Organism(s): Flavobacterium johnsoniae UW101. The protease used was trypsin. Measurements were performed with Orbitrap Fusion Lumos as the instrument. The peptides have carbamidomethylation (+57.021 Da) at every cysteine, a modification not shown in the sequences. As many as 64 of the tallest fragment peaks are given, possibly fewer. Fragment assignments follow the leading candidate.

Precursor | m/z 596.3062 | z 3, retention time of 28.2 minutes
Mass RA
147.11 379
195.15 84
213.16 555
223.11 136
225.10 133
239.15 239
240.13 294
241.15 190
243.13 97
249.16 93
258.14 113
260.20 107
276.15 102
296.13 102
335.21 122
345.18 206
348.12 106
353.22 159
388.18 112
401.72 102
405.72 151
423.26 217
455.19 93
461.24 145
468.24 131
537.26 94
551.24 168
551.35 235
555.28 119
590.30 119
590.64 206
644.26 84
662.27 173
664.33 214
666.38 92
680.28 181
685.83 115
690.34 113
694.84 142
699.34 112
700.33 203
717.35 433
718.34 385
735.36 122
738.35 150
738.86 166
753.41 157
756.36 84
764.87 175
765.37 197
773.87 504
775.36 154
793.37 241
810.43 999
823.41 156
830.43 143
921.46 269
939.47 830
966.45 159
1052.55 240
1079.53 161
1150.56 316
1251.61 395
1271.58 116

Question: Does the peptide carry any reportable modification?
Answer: No reportable modification.

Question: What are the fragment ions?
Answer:
y1 +K: 147.11
y2 +I: 260.20
y3 +Y: 423.26
y4 +K: 551.35
y5 +D: 666.38
y6 +S: 753.41
y7 +G: 810.43
y7++: 405.72
y8 +E: 939.47
y9 +L: 1052.55
b6: 735.36
y8-H2O: 921.46
y8-H2O++: 461.24
b2-H2O: 239.15
b2-NH3: 240.13
b3-NH3: 353.22
b4-NH3: 468.24
b5-NH3: 555.28
b6-H2O: 717.35
b6-NH3: 718.34
b7-H2O: 830.43
p-H2O+++: 590.30
p-NH3+++: 590.64
int(LE): 243.13
int(GSDK): 388.18

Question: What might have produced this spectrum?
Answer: QKLDSYLEGSDKYIK (confidence 99%)